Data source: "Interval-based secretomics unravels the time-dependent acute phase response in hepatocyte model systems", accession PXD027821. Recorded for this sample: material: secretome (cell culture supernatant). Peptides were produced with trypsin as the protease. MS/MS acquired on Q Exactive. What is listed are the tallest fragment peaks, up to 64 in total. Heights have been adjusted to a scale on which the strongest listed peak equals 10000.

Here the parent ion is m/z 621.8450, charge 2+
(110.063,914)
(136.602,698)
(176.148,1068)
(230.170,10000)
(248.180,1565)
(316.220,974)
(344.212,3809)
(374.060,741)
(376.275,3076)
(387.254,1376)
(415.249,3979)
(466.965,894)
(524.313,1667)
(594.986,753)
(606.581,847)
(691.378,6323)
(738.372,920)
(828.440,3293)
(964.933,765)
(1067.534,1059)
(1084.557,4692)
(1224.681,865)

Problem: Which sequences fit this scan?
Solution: (+229.16)-NAHGEEK(+229.16) (confidence 0.99)

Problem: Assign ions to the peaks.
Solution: {"376.28": "y1", "691.38": "y4", "828.44": "y5", "344.21": "b1", "415.25": "b2", "738.37": "b5", "316.22": "a1", "387.25": "a2", "524.31": "a3", "230.17": "cleaved tag"}